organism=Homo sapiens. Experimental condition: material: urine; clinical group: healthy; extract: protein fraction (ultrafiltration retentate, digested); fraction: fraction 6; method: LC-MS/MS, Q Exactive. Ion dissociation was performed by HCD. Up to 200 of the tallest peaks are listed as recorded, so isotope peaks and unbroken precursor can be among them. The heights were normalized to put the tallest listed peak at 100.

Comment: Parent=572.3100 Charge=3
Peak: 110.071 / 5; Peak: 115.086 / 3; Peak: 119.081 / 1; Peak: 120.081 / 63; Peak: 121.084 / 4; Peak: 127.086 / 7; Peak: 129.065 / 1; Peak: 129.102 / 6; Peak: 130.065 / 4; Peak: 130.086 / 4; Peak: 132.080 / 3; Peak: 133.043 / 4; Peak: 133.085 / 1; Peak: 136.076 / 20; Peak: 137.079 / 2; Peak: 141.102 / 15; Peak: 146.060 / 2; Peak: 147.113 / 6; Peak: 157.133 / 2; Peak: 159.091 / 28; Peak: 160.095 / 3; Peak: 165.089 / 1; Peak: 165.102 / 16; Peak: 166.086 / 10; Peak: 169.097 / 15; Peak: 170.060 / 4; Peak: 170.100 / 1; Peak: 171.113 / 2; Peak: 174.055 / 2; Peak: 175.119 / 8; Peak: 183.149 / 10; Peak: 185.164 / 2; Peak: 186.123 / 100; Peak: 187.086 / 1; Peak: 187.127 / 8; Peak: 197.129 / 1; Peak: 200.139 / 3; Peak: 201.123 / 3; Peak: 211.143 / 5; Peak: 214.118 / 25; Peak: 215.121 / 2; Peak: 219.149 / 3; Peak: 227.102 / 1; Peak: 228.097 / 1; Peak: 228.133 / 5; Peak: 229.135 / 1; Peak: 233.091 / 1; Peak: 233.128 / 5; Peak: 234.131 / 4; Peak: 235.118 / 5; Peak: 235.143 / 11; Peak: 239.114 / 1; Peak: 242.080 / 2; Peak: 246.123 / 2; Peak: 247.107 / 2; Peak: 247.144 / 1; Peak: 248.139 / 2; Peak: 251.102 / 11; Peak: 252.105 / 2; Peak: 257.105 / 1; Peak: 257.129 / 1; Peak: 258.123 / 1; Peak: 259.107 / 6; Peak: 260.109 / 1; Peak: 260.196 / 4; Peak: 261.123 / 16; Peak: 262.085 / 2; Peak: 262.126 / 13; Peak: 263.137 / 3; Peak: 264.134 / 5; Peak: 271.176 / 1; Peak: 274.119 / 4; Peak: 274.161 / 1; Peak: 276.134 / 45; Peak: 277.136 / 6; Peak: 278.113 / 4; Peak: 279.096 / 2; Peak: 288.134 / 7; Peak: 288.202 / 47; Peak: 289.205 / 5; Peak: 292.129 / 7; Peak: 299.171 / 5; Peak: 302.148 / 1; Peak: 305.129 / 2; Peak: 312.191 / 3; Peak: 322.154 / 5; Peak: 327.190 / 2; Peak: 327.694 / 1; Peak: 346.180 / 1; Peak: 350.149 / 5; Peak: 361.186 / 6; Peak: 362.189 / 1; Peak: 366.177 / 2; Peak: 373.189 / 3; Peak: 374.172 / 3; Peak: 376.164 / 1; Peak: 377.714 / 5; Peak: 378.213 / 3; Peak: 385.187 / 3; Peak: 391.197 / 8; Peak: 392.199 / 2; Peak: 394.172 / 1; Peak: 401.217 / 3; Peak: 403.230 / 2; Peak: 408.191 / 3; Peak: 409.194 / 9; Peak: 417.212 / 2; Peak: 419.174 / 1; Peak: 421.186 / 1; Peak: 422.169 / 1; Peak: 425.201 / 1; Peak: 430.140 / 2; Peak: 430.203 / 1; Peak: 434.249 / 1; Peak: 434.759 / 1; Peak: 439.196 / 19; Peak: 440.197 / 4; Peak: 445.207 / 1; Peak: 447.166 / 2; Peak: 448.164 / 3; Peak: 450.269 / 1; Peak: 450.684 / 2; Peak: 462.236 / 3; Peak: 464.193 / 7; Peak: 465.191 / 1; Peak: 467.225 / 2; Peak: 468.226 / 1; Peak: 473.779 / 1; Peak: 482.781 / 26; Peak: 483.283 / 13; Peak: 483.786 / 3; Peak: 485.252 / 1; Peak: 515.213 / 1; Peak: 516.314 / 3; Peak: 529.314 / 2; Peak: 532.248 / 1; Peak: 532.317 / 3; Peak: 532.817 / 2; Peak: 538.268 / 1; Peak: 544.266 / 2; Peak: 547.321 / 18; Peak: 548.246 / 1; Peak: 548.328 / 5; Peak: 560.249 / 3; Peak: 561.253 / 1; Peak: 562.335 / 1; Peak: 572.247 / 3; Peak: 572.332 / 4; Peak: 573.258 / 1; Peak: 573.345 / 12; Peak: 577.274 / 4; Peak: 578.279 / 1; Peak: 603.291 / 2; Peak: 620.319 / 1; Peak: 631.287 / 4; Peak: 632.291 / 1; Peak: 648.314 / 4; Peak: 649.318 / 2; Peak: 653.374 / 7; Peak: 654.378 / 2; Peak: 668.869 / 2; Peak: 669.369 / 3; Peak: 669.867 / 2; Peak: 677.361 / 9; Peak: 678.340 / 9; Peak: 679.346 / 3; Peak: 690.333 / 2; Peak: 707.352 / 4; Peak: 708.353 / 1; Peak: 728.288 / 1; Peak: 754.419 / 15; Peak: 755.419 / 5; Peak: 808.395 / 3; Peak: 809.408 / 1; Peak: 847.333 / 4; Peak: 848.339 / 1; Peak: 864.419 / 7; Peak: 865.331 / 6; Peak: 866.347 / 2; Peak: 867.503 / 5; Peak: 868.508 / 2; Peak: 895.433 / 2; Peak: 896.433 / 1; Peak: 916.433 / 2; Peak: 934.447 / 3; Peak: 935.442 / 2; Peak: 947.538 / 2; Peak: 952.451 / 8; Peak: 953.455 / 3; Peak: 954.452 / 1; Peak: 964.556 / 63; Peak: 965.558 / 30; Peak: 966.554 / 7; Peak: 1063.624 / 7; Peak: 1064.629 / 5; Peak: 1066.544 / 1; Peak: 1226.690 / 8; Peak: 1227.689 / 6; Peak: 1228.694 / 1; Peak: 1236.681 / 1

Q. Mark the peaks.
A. 110.07 is immonium H, 120.08 is immonium F, 121.08 is immonium F isotope, 136.08 is immonium Y, 137.08 is immonium Y isotope, 175.12 is y1, 183.15 is internal PI-28, 186.12 is a2, 187.13 is a2 isotope, 197.13 is internal VP, 211.14 is internal PI, 214.12 is b2, 215.12 is b2 isotope, 219.15 is internal VF-28, 235.14 is internal YV-28, 239.11 is internal TH, 247.14 is internal VF, 248.14 is internal FQ-28, 263.14 is internal YV, 264.13 is internal QY-28, 271.18 is y2-17, 276.13 is internal FQ, 277.14 is internal FQ isotope, 288.20 is y2, 289.21 is y2 isotope, 292.13 is internal QY, 312.19 is internal PIT, 327.19 is y5^2, 327.69 is y5^2 isotope, 361.19 is b3, 362.19 is b3 isotope, 366.18 is internal HLD, 377.71 is y6^2, 378.21 is y6^2 isotope, 391.20 is internal QYV, 392.20 is internal QYV isotope, 403.23 is y3, 439.20 is internal FQY, 440.20 is internal FQY isotope, 467.23 is internal THLD, 468.23 is internal THLD isotope, 473.78 is y8-18^2, 482.78 is y8^2, 483.28 is y8^2 isotope, 483.79 is y8^2 2nd isotope, 516.31 is y4, 532.32 is y9^2, 532.82 is y9^2 isotope, 538.27 is internal VFQY, 562.34 is internal PITHL, 653.37 is y5, 654.38 is y5 isotope, 668.87 is y11-18^2, 669.37 is y11-17^2, 669.87 is y11-17^2 isotope, 677.36 is internal PITHLD, 754.42 is y6, 755.42 is y6 isotope, 867.50 is y7, 868.51 is y7 isotope, 947.54 is y8-17, 964.56 is y8, 965.56 is y8 isotope, 966.55 is y8 2nd isotope, 1063.62 is y9, 1064.63 is y9 isotope, 1226.69 is y10, 1227.69 is y10 isotope, 1228.69 is y10 2nd isotope

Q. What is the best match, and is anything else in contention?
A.
#1 NVFQYVPITHLDLR	90%

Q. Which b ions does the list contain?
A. b2 and b3.

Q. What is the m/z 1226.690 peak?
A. The peak at m/z 1226.690 belongs to y10, i.e. the last 10 residues (YVPITHLDLR), charge 1+.

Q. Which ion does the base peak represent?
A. The peak at m/z 186.123 is assigned to a2, which represents the first 2 residues (NV), charge 1+, minus CO.